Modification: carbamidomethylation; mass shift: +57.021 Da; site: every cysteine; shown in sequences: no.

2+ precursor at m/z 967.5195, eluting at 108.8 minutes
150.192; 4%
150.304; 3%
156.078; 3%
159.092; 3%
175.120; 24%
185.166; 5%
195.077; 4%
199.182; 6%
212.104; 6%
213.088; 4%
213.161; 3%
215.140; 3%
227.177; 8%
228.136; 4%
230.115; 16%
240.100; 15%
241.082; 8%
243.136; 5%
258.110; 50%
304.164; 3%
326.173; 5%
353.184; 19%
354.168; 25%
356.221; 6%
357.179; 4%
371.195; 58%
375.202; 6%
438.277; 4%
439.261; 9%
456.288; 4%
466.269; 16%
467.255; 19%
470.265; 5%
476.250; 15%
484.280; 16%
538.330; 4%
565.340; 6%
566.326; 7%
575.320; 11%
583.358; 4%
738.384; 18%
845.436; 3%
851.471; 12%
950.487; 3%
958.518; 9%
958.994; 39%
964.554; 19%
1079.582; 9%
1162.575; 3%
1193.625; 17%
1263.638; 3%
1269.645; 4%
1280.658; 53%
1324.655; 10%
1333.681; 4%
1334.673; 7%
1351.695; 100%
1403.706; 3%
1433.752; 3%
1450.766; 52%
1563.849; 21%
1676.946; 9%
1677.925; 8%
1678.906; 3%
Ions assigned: 1351.695 y12; 371.195 b3; 1280.658 y11; 1450.766 y13; 258.110 b2; 354.168 b3-NH3; 175.120 y1; 1563.849 y14; 964.554 y8; 467.255 b4-NH3; 353.184 b3-H2O; 738.384 y6; 1193.625 y10; 484.280 b4; 466.269 b4-H2O; 230.115 a2; 476.250 y4; 240.100 b2-H2O; 851.471 y7; 575.320 y5; 1079.582 y9; 1676.946 y15; 958.518 precursor-H2O(2+); 227.177 internal-LL; 241.082 b2-NH3; 566.326 b5-NH3; 1334.673 y12-NH3; 565.340 b5-H2O; 375.202 y3; 356.221 internal-ELL; 199.182 internal-LL-CO; 243.136 internal-EL; 185.166 internal-LV-CO; 456.288 a4; 1333.681 y12-H2O; 213.161 internal-LV; 1263.638 y11-NH3; 304.164 y2; 215.140 internal-EL-CO
Proposed sequence: QELLVASNDLLYVTAER
Chance of being right: 99%
Modified residues: none
Calculated monoisotopic mass: 1933.0157 Da
Precursor mass error: +4.5 ppm
Matched intensity: 83%
Observed mass: 1933.024 Da

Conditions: The sample is from Bombyx mori. Conditions of this sample: material: whole animal; time: egg, freshly laid (white); stage: egg. The peptides result from digestion with trypsin. For these measurements the instrument was Orbitrap Exploris 480 and fragmentation was done by HCD.